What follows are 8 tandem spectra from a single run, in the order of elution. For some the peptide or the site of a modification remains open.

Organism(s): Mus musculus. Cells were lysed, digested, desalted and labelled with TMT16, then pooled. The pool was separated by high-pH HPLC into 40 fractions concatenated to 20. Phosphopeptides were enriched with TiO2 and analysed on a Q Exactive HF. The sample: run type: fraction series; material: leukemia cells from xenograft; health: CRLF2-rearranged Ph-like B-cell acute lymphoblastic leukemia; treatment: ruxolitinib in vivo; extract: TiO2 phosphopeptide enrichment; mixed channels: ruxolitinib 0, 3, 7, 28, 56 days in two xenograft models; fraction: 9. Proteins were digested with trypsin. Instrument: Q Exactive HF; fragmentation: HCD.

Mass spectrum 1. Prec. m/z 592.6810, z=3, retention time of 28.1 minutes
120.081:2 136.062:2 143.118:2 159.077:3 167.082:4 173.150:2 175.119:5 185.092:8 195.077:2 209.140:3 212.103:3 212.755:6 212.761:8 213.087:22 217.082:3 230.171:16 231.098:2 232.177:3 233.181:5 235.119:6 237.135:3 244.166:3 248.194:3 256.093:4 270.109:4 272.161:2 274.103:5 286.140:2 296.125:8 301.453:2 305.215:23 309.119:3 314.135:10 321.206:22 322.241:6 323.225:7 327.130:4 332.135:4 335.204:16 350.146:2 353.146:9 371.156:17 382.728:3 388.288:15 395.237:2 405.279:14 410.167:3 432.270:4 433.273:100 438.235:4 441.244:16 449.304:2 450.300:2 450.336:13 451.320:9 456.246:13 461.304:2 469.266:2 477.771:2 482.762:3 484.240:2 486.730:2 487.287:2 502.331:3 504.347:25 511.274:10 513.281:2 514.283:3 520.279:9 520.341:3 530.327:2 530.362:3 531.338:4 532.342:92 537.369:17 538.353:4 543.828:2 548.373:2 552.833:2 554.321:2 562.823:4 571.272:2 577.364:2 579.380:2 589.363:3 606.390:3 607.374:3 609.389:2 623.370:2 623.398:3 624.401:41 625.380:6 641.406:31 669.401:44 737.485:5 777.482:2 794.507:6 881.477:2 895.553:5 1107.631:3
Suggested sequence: [+304.2071]-M[+15.9949]TQSIIISMK[+304.2071], 65% or [+304.2071]-M[+15.9949]TQSIIIMSK[+304.2071], 5%
Observed mass: 1775.021 Da
Peak annotations for the first candidate: 451.32 is y1, 669.40 is y3, 335.20 is y3^2, 895.55 is y5, 881.48 is b5, 1107.63 is b7, 305.22 is intact tag

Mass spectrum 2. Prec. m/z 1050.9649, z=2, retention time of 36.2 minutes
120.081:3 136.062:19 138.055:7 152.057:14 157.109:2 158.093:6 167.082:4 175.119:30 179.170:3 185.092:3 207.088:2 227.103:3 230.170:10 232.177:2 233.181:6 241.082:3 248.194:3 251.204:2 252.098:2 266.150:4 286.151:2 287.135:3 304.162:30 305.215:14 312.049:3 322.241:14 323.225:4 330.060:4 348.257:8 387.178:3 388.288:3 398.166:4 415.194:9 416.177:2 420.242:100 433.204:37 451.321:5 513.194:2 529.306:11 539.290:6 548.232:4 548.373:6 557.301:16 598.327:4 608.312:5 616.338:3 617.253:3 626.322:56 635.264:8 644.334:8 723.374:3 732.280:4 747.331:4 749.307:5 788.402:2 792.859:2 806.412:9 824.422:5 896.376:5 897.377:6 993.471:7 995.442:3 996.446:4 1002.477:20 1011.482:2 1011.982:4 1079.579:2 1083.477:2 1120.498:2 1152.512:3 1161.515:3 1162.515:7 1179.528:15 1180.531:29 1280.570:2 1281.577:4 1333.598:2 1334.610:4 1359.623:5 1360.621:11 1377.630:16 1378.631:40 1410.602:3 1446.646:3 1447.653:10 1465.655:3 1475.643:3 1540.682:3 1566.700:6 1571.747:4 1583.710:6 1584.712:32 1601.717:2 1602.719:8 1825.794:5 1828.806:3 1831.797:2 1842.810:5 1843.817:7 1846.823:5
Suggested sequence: [+304.2071]-DHS[+79.9663]PTPSVFNSDEER, 98%
Mods: a TMTpro tag on the N-terminus and phosphorylation on S3; Chemical formula: C79[13C]7H131N22[15N]2O35P; Calculated monoisotopic mass: 2099.9122 Da; Backbone bonds with an ion: 13 of 14; From protein: Pre-mRNA 3'-end-processing factor FIP1 (Fip1l1, Q9D824); Observed mass: 2099.915 Da; Residues the ladder does not order: P6-S7
Peak annotations: 175.12 is y1, 304.16 is y2, 433.20 is y3, 548.23 is y4, 635.26 is y5, 749.31 is y6, 896.38 is y7, 995.44 is y8, 1179.53 is y10, 1280.57 is y11, 1377.63 is y12, 420.24 is b1, 557.30 is b2, 157.11 is y1-H2O, 158.09 is y1-NH3, 286.15 is y2-H2O, 287.14 is y2-NH3, 415.19 is y3-H2O, 416.18 is y3-NH3, 617.25 is y5-H2O, 732.28 is y6-NH3, 1161.52 is y10-H2O, 1359.62 is y12-H2O, 1446.65 is y13-H3PO4, 1583.71 is y14-H3PO4, 539.29 is b2-H2O, 626.32 is b3-H3PO4, 723.37 is b4-H3PO4, 824.42 is b5-H3PO4, 1334.61 is b9-H2O, 529.31 is a2, 167.08 is int PS-H2O, 185.09 is int PS, 120.08 is immonium F, 305.22 is intact tag, 897.38 is y7 M+1, 996.45 is y8 M+1

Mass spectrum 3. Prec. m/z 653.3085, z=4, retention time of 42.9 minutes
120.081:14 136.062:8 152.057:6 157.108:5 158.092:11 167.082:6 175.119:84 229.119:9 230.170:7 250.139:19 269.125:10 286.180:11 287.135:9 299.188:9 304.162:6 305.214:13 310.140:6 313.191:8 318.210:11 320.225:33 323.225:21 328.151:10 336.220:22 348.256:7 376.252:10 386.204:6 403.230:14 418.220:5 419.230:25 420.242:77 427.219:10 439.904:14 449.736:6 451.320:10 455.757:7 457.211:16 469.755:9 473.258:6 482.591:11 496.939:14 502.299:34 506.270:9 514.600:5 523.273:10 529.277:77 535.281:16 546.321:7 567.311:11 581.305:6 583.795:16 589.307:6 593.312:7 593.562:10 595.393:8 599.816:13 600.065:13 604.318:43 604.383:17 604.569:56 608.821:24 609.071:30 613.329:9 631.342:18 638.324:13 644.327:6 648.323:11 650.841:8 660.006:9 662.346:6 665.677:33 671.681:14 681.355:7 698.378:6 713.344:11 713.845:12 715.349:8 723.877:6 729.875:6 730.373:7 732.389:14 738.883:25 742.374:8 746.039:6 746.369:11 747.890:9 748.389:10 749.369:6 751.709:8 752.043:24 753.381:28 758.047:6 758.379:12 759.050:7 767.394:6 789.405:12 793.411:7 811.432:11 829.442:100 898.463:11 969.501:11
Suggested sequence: [+304.2071]-DFNRT[+79.9663]PGSRQAS[+79.9663]PTEVVER, 50% or [+304.2071]-DFNRTPGS[+79.9663]RQAS[+79.9663]PTEVVER, 45%
From protein: Pumilio homolog 2 (Pum2, Q80U58); Observed mass: 2609.205 Da
Peak annotations for the first candidate: 175.12 is y1, 304.16 is y2, 403.23 is y3, 502.30 is y4, 631.34 is y5, 732.39 is y6, 829.44 is y7, 420.24 is b1, 567.31 is b2, 681.36 is b3, 419.23 is b4^2, 157.11 is y1-H2O, 158.09 is y1-NH3, 287.14 is y2-NH3, 386.20 is y3-NH3, 613.33 is y5-H2O, 811.43 is y7-H2O, 898.46 is y8-H3PO4, 449.74 is y8-H3PO4^2, 969.50 is y9-H3PO4, 747.89 is y14-H3PO4^2, 581.31 is b8-H3PO4^2, 310.14 is int PTE-H2O, 328.15 is int PTE, 418.22 is int FNR, 427.22 is int PTEV, 120.08 is immonium F, 305.21 is intact tag, 748.39 is y14-H3PO4^2 M+1

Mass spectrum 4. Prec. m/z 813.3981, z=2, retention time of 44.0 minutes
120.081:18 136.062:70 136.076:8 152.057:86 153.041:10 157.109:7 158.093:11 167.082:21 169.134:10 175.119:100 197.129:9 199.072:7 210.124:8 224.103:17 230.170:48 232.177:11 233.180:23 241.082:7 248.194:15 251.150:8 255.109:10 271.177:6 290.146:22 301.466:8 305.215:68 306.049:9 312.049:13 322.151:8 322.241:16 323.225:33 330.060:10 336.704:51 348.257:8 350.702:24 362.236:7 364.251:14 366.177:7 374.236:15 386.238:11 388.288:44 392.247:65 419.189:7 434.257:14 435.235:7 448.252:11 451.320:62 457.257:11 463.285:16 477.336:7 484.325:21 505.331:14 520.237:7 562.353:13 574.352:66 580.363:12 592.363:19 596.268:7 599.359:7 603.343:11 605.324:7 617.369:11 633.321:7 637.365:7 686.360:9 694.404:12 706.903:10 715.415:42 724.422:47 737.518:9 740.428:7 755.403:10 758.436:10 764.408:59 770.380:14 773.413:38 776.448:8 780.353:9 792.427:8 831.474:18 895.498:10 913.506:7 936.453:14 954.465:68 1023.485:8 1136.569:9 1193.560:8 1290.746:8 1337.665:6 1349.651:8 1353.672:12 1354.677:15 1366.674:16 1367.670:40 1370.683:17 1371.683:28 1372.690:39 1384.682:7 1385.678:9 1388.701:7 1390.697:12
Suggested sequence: [+304.2071]-SLS[+79.9663]PSHLTEDR, 75% or [+304.2071]-SLSPS[+79.9663]HLTEDR, 25%
From protein: Zinc finger CCCH domain-containing protein 13 (Zc3h13, E9Q784); Observed mass: 1624.782 Da
Peak annotations for the first candidate: 175.12 is y1, 290.15 is y2, 419.19 is y3, 520.24 is y4, 633.32 is y5, 770.38 is y6, 954.47 is y8, 392.25 is b1, 505.33 is b2, 157.11 is y1-H2O, 158.09 is y1-NH3, 936.45 is y8-H2O, 1023.49 is y9-H3PO4, 1136.57 is y10-H3PO4, 574.35 is b3-H3PO4, 758.44 is b5-H3PO4, 895.50 is b6-H3PO4, 448.25 is b6-H3PO4^2, 364.25 is a1, 477.34 is a2, 764.41 is prec-H3PO4^2, 322.15 is int PSH, 435.24 is int PSHL, 305.22 is intact tag

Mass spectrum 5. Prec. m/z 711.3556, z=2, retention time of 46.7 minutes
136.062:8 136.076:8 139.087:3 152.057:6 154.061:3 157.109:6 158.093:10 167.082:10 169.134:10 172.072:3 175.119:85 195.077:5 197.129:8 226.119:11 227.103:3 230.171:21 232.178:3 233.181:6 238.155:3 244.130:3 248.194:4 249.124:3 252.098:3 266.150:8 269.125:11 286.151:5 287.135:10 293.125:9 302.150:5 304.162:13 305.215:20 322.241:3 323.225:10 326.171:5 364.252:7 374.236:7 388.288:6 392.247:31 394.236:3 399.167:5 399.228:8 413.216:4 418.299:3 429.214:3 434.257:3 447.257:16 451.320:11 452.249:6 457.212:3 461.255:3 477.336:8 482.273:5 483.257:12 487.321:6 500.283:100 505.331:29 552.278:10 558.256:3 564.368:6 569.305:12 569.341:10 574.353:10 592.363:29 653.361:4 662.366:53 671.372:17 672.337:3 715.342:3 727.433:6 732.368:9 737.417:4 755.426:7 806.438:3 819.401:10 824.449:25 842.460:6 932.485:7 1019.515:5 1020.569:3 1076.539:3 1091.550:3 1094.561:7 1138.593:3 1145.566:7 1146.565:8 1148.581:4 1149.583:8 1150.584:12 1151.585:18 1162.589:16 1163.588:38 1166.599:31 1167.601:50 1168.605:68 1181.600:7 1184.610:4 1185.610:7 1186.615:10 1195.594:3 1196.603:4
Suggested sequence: [+304.2071]-SLSYS[+79.9663]PVER, 99%
Mods: a TMTpro tag on the N-terminus and phosphorylation on S5; Chemical formula: C53[13C]7H98N13[15N]2O22P; Calculated monoisotopic mass: 1420.6924 Da; Backbone bonds with an ion: 7 of 8; From protein: Serine/arginine repetitive matrix protein 2 (Srrm2, Q8BTI8); Observed mass: 1420.697 Da; Residues the ladder does not order: P6-V7
Peak annotations: 175.12 is y1, 304.16 is y2, 500.28 is y4, 392.25 is b1, 505.33 is b2, 592.36 is b3, 755.43 is b4, 157.11 is y1-H2O, 158.09 is y1-NH3, 286.15 is y2-H2O, 287.14 is y2-NH3, 482.27 is y4-H2O, 483.26 is y4-NH3, 569.31 is y5-H3PO4, 732.37 is y6-H3PO4, 819.40 is y7-H3PO4, 932.49 is y8-H3PO4, 487.32 is b2-H2O, 574.35 is b3-H2O, 737.42 is b4-H2O, 824.45 is b5-H3PO4, 1020.57 is b7-H3PO4, 364.25 is a1, 477.34 is a2, 564.37 is a3, 727.43 is a4, 662.37 is prec-H3PO4^2, 169.13 is int PV-CO, 197.13 is int PV, 326.17 is int PVE, 136.08 is immonium Y, 305.22 is intact tag

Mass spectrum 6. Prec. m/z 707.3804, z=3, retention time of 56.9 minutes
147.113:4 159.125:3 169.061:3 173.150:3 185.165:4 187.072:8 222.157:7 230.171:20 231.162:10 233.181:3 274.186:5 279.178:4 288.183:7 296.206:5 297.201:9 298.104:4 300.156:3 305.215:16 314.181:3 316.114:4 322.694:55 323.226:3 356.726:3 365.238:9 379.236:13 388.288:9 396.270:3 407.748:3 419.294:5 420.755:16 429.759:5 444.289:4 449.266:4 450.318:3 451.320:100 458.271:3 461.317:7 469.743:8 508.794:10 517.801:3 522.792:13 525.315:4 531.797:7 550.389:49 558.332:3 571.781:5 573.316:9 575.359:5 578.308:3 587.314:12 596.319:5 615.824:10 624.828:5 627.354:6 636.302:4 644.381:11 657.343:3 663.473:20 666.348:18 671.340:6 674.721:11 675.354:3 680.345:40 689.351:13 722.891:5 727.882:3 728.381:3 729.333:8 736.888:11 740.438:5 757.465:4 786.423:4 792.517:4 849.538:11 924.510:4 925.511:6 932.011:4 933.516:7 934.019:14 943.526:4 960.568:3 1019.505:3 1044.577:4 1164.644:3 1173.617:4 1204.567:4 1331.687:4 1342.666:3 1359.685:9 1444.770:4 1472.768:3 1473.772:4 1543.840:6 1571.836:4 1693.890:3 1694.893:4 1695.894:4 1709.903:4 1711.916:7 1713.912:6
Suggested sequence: [+304.2071]-RNS[+79.9663]LTGEEGELVK[+304.2071], 99%
Mods: a TMTpro tag on the N-terminus, phosphorylation on S3 and a TMTpro tag on K13; Chemical formula: C75[13C]14H153N20[15N]4O32P; Calculated monoisotopic mass: 2119.1171 Da; Backbone bonds with an ion: 9 of 12; From protein: Sphingosine-1-phosphate phosphatase 1 (Sgpp1, Q9JI99); Observed mass: 2119.119 Da; Residues the ladder does not order: S3-T5, G6-E7
Peak annotations: 451.32 is y1, 550.39 is y2, 663.47 is y3, 792.52 is y4, 849.54 is y5, 1164.64 is y8, 461.32 is b1, 231.16 is b1^2, 575.36 is b2, 288.18 is b2^2, 571.78 is b7^2, 636.30 is b8^2, 729.33 is b10^2, 960.57 is y6-H2O, 558.33 is b2-NH3, 279.18 is b2-H2O^2, 644.38 is b3-H3PO4, 322.69 is b3-H3PO4^2, 757.47 is b4-H3PO4, 379.24 is b4-H3PO4^2, 429.76 is b5-H3PO4^2, 469.74 is b5-H2O^2, 458.27 is b6-H3PO4^2, 1044.58 is b7-H3PO4, 522.79 is b7-H3PO4^2, 1173.62 is b8-H3PO4, 587.31 is b8-H3PO4^2, 615.82 is b9-H3PO4^2, 1359.69 is b10-H3PO4, 680.35 is b10-H3PO4^2, 1472.77 is b11-H3PO4, 736.89 is b11-H3PO4^2, 1571.84 is b12-H3PO4, 786.42 is b12-H3PO4^2, 674.72 is prec-H3PO4^3, 169.06 is int GE-H2O, 187.07 is int GE, 298.10 is int GEE-H2O, 300.16 is int GEL, 316.11 is int GEE, 305.22 is intact tag, 1473.77 is b11-H3PO4 M+1

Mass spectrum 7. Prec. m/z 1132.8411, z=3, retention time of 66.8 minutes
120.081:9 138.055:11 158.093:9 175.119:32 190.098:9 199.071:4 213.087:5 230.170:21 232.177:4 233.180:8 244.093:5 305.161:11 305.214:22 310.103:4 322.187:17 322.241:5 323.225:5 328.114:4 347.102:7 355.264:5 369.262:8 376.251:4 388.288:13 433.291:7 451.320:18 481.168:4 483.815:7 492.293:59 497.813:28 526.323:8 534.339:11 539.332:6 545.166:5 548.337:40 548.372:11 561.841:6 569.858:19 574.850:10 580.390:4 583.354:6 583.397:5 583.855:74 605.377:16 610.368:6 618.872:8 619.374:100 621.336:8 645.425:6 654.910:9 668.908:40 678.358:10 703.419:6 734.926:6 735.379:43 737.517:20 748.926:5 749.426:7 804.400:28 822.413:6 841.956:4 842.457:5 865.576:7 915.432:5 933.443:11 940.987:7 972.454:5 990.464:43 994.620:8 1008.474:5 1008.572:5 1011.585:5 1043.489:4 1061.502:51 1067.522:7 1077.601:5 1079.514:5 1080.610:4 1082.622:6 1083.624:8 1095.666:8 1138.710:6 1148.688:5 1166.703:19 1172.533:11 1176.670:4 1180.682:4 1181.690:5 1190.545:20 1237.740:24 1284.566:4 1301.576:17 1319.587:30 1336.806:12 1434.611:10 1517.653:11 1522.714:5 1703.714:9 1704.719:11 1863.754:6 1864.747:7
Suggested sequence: [+304.2071]-K[+304.2071]QETAAVC[+58.0055]GET[+79.9663]DEEAGES[+79.9663]GGEGIFR, 90%
From protein: Proline-rich protein 12 (Prr12, E9PYL2); Observed mass: 3395.501 Da
Peak annotations: 175.12 is y1, 322.19 is y2, 492.29 is y4, 621.34 is y5, 678.36 is y6, 735.38 is y7, 737.52 is b1, 369.26 is b1^2, 865.58 is b2, 433.29 is b2^2, 994.62 is b3, 497.81 is b3^2, 1095.67 is b4, 548.34 is b4^2, 1166.70 is b5, 583.86 is b5^2, 1237.74 is b6, 619.37 is b6^2, 1336.81 is b7, 668.91 is b7^2, 990.46 is b12^2, 158.09 is y1-NH3, 305.16 is y2-NH3, 804.40 is y8-H3PO4, 933.44 is y9-H3PO4, 1061.50 is y11-H3PO4, 1190.55 is y12-H3PO4, 1319.59 is y13-H3PO4, 1434.61 is y14-H3PO4, 539.33 is b4-H2O^2, 1148.69 is b5-H2O, 574.85 is b5-H2O^2, 610.37 is b6-H2O^2, 1138.71 is a5, 244.09 is int GGE, 120.08 is immonium F, 305.21 is intact tag

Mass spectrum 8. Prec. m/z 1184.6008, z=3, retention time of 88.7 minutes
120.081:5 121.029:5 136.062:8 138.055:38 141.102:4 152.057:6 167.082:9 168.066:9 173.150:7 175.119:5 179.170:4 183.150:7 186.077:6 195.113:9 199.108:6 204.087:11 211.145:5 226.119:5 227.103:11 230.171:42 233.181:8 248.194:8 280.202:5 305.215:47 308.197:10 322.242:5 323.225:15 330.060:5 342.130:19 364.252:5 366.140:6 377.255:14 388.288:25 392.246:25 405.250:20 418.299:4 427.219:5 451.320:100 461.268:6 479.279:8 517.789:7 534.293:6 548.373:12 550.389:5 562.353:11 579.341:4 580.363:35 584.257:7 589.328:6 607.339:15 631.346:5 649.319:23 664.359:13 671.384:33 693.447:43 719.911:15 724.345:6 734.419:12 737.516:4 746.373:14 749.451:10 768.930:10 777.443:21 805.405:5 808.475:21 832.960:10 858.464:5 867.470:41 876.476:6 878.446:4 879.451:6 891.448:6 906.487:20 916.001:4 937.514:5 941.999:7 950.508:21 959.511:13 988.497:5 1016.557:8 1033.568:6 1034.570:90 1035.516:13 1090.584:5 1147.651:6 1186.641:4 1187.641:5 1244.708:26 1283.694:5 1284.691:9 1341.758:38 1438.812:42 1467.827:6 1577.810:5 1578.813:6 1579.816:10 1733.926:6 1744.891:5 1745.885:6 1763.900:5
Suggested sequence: [+304.2071]-SSQGLEEK[+304.2071]S[+79.9663]QSPS[+79.9663]PPPLPEDLEK[+304.2071], 85% or [+304.2071]-SSQGLEEK[+304.2071]S[+79.9663]QS[+79.9663]PSPPPLPEDLEK[+304.2071], 5%
Mods: a TMTpro tag on the N-terminus, a TMTpro tag on K8, phosphorylation on S9, phosphorylation on S13 and a TMTpro tag on K23; Chemical formula: C130[13C]21H248N30[15N]6O56P2; Calculated monoisotopic mass: 3550.7667 Da; Backbone bonds with an ion: 17 of 22; From protein: MKIAA0670 protein (Acin1, Q80TU6); Observed mass: 3550.781 Da; Residues the ladder does not order: E7-K8, S9-S13
Peak annotations for the first candidate: 451.32 is y1, 580.36 is y2, 693.45 is y3, 808.48 is y4, 937.51 is y5, 1034.57 is y6, 517.79 is y6^2, 1147.65 is y7, 1244.71 is y8, 1341.76 is y9, 671.38 is y9^2, 1438.81 is y10, 719.91 is y10^2, 392.25 is b1, 479.28 is b2, 607.34 is b3, 664.36 is b4, 777.44 is b5, 906.49 is b6, 1467.83 is b8, 734.42 is b8^2, 562.35 is y2-H2O, 1016.56 is y6-H2O, 461.27 is b2-H2O, 589.33 is b3-H2O, 768.93 is b9-H3PO4^2, 1744.89 is b10-H2O, 832.96 is b10-H3PO4^2, 876.48 is b11-H3PO4^2, 364.25 is a1, 579.34 is a3, 749.45 is a5, 183.15 is int PL-CO, 195.11 is int PP, 199.11 is int PE-CO, 211.15 is int PL, 227.10 is int PE, 308.20 is int PPL, 342.13 is int PED, 405.25 is int PPPL, 534.29 is int PPLPE, 584.26 is int PEDLE, 631.35 is int PPPLPE, 649.32 is int PPLPED, 305.22 is intact tag, 1745.89 is b10-H2O M+1